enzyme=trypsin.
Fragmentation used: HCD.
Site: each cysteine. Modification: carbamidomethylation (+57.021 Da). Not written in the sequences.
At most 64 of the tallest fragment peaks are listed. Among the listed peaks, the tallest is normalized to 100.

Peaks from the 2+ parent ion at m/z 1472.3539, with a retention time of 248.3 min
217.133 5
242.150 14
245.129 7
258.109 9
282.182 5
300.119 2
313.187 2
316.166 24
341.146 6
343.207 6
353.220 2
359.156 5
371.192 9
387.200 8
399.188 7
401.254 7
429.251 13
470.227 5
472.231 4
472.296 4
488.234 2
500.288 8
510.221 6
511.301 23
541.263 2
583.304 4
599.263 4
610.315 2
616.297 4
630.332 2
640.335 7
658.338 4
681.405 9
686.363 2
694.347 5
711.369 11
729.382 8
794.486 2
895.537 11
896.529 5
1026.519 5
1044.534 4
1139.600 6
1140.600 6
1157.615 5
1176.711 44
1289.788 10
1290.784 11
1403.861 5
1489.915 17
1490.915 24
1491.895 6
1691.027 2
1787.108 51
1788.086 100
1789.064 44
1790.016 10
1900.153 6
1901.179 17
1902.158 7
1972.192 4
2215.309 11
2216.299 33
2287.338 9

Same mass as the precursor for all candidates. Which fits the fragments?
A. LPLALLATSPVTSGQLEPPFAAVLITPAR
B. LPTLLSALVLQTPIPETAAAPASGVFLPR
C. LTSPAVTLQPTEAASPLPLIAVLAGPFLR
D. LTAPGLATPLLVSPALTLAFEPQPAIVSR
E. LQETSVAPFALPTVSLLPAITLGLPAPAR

Choose E, LQETSVAPFALPTVSLLPAITLGLPAPAR. Ion matches (b and y): 1 for A, 1 for B, 0 for C, 0 for D and 18 for E.

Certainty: firm
Peaks accounted for: [(242.15, "b2"), (282.18, "int. ALP"), (316.17, "int. APF"), (341.15, "int. QET-H2O"), (343.21, "y3"), (359.16, "int. QET"), (371.19, "b3"), (387.20, "int. APFA"), (429.25, "int. PFAL"), (472.23, "b4"), (511.30, "y5"), (541.26, "b5-H2O"), (640.34, "b6-H2O"), (658.34, "b6"), (681.41, "y7"), (711.37, "b7-H2O"), (729.38, "b7"), (794.49, "y8"), (895.54, "y9"), (1026.52, "b10-H2O"), (1044.53, "b10"), (1139.60, "b11-H2O"), (1140.60, "b11-NH3"), (1157.62, "b11"), (1176.71, "y12"), (1289.79, "y13"), (1290.78, "y13 isotope"), (1489.92, "y15"), (1490.92, "y15 isotope"), (1787.11, "y18"), (1900.15, "y19"), (2215.31, "y22")]